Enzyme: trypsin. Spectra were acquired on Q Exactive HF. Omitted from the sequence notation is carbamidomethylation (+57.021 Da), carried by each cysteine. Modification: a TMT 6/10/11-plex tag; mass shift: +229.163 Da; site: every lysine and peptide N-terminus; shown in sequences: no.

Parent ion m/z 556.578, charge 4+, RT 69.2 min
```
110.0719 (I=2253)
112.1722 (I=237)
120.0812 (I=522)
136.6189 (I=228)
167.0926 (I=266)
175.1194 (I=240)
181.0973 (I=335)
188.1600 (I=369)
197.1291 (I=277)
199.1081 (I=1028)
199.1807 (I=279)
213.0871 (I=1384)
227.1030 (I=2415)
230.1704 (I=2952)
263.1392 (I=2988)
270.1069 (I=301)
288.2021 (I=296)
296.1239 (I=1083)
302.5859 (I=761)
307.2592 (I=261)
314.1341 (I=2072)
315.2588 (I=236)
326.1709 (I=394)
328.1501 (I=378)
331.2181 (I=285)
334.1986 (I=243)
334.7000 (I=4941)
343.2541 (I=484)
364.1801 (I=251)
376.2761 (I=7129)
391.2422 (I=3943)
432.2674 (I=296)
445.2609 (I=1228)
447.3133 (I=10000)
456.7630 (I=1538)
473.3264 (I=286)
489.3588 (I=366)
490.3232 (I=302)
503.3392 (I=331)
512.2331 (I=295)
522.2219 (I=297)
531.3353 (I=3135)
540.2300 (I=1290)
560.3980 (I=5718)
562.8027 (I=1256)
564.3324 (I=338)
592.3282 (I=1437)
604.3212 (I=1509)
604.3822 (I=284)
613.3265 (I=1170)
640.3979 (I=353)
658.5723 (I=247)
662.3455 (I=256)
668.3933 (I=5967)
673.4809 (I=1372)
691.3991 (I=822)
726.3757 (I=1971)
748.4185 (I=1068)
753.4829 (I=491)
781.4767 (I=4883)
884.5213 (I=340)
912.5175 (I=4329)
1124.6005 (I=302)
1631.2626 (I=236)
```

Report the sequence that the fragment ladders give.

The precursor, m/z 556.578 with charge state 4+, has neutral mass 2222.283 Da.

y series read C-terminus first; origin at water plus a proton (19.018):
y1 376.2761: +357.2583 = K(+229.16)
y2 447.3133: +71.0372 = A
y3 560.3980: +113.0847 = L/I
y4 673.4809: +113.0829 = L/I
Beyond the last y ion, up to the whole peptide (MH+): 1549.81 = residues not identified by this step

From the N-terminus, the b series, with one proton (1.007) as its origin:
b1 331.2181: +330.2108 = T with the terminal +229.16
b2 432.2674: +101.0493 = T
b3 531.3353: +99.0679 = V
b4 668.3933: +137.0580 = H
b5 781.4767: +113.0834 = L/I
b6 912.5175: +131.0408 = M
b8 1124.6005: +212.0830 = a gap that could be D + P

Between the cleavages of b 1124.6005 and y 673.4809, by the precursor mass: 426.22 = residues not identified by this step

From these steps alone: TTVHLM(212.0830 Da)(426.22 Da)LLAK. L stands for leucine or isoleucine, which have the same mass.

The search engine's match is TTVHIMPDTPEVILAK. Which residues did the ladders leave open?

PD accounts for the 212.0830 gap (calc. 212.080).
TPEV accounts for the 426.22 gap (calc. 426.211).
Peptide mass: 2222.275 Da (calculated).

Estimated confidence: 99%
Assigned peaks:
* 110.0719 = imm H
* 181.0973 = int TP-H2O
* 199.1081 = int TP
* 213.0871 = int PD
* 227.1030 = int PE
* 230.1704 = cleaved tag
* 296.1239 = int PDT-H2O
* 314.1341 = int PDT
* 326.1709 = int PEV
* 328.1501 = int TPE
* 331.2181 = b1
* 334.7000 = b4²⁺
* 376.2761 = y1
* 391.2422 = b5²⁺
* 432.2674 = b2
* 447.3133 = y2
* 456.7630 = b6²⁺
* 503.3392 = a3
* 531.3353 = b3
* 540.2300 = int PDTPE
* 560.3980 = y3
* 562.8027 = b8²⁺
* 604.3212 = b9-H2O²⁺
* 613.3265 = b9²⁺
* 640.3979 = a4
* 668.3933 = b4
* 673.4809 = y4
* 726.3757 = b11²⁺
* 753.4829 = a5
* 781.4767 = b5
* 884.5213 = a6
* 912.5175 = b6
* 1124.6005 = b8